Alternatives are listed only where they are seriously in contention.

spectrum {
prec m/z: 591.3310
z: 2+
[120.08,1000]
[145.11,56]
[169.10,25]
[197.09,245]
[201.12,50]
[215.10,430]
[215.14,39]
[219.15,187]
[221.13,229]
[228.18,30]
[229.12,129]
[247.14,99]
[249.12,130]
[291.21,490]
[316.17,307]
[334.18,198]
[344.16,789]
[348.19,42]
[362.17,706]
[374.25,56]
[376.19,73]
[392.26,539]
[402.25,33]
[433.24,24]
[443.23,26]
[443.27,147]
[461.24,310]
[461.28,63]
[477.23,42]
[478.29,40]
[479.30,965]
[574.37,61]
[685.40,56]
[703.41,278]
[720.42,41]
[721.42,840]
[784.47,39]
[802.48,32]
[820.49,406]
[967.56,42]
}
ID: [Acetyl]-ATFVELSTK[iTRAQ4plex], 99%
Molecular formula: C51[13C]3H88N11[15N]O17; Bonds covered: 6 of 8; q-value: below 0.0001; Neutral mass: 1180.647 Da
Ion assignments: 120.08 [imm. F] | 197.09 [b2-H2O] | 201.12 [int LS] | 215.10 [b2] | 219.15 [int FV-CO] | 221.13 [int TF-CO] | 229.12 [int VE] | 247.14 [int FV] | 249.12 [int TF] | 291.21 [y1] | 334.18 [a3] | 344.16 [b3-H2O] | 348.19 [int TFV] | 362.17 [b3] | 374.25 [y2-H2O] | 376.19 [int FVE] | 392.26 [y2] | 433.24 [a4] | 443.23 [b4-H2O] | 461.24 [b4] | 461.28 [y3-H2O] | 477.23 [int TFVE] | 479.30 [y3] | 574.37 [y4-H2O] | 703.41 [y5-H2O] | 721.42 [y5] | 802.48 [y6-H2O] | 820.49 [y6] | 967.56 [y7]

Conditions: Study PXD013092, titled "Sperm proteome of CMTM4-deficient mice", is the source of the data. The sample derives from Mus musculus. Experimental condition: material: sperm; itraq mix: Cmtm4 knockout and wild type. The peptides result from digestion with trypsin. The peptides were measured on Q Exactive.